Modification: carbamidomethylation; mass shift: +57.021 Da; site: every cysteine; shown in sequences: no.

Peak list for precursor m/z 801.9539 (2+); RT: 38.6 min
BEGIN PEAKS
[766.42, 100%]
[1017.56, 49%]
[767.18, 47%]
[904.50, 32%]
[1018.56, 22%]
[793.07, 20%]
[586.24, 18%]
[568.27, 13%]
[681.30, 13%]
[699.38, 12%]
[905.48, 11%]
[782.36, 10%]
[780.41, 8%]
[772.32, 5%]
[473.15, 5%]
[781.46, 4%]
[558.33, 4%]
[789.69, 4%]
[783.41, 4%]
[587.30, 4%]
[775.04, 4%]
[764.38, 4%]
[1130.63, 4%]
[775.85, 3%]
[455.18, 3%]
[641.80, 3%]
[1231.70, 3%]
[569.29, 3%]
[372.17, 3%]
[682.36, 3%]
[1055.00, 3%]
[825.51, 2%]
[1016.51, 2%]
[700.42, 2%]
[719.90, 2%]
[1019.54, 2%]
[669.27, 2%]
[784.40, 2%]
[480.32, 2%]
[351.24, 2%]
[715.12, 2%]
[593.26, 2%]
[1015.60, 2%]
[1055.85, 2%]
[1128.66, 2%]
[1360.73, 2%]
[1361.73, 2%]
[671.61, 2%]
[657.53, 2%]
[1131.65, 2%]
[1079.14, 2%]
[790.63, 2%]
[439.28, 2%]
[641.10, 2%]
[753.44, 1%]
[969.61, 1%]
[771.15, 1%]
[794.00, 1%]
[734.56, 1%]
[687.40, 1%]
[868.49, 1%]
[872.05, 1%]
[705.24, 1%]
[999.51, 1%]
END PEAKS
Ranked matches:
* IEETILTPIIEGFK | 99%
Modifications: none; Formula: C75H123N15O23; Theoretical neutral mass: 1601.8916 Da; Intensity explained: 50%; Bonds covered: 8 of 13; Protein match: Phosphoribosylamine--glycine ligase (purD, A0AAC9W3Q1); Protein's organism: Eubacterium limosum; Observed mass: 1601.893 Da; Residues whose order the peaks leave open: I1-E2, T7-I9, G12-K14
Matched peaks: 351.24 (y3), 372.17 (b3), 455.18 (b4-H2O), 473.15 (b4), 480.32 (y4), 558.33 (a5), 568.27 (b5-H2O), 586.24 (b5), 587.30 (b5 M+1), 593.26 (y5), 681.30 (b6-H2O), 699.38 (b6), 700.42 (b6 M+1), 782.36 (b7-H2O), 793.07 (p-H2O²⁺), 904.50 (y8), 905.48 (y8 M+1), 999.51 (y9-H2O), 1017.56 (y9), 1018.56 (y9 M+1), 1130.63 (y10), 1131.65 (y10 M+1), 1231.70 (y11), 1360.73 (y12), 1361.73 (y12 M+1)

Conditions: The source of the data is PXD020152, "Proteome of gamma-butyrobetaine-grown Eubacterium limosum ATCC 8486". Taxon: Eubacterium limosum. Experimental condition: strain: ATCC 8486; genome: CP019962.1; material: cells; treatment: gamma-butyrobetaine as growth substrate; dose: 50 mM; medium: defined anaerobic low salt medium. Protein digestion was performed with trypsin. Spectra were acquired on Orbitrap Fusion. Expect fragment mass errors of up to 0.5 m/z.